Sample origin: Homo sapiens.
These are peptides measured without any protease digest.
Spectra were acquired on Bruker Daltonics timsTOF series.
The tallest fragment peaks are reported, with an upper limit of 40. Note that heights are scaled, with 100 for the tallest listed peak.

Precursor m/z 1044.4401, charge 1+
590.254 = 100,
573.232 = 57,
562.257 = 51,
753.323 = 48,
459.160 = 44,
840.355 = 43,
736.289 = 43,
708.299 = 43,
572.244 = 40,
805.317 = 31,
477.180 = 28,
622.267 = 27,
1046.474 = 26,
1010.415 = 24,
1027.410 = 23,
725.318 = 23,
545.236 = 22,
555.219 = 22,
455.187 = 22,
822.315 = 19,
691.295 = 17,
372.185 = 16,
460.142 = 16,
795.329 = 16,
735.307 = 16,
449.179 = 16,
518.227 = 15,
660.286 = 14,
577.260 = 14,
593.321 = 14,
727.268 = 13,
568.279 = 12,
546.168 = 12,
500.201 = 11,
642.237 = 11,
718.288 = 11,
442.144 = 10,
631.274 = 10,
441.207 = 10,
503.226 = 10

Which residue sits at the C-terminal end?
Tryptophan, written W.

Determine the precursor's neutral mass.
1043.433 Da, obtained as 1 × (m/z − 1.00728).

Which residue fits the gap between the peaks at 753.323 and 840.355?
With a residue mass of 87.032, serine (S) matches the gap of 87.032.

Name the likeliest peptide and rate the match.
SMSGNIYSW
Confidence: confident

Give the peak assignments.
372.19 -> int SGNI; 449.18 -> a5; 455.19 -> y3; 459.16 -> b5-H2O; 460.14 -> b5-NH3; 477.18 -> b5; 562.26 -> a6; 568.28 -> y4; 572.24 -> b6-H2O; 573.23 -> b6-NH3; 590.25 -> b6; 725.32 -> a7; 735.31 -> b7-H2O; 736.29 -> b7-NH3; 753.32 -> b7; 822.32 -> b8-H2O; 840.36 -> b8; 1027.41 -> parent-NH3

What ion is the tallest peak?
What appears at m/z 590.254 is b6, namely the first 6 residues (SMSGNI), charge 1+.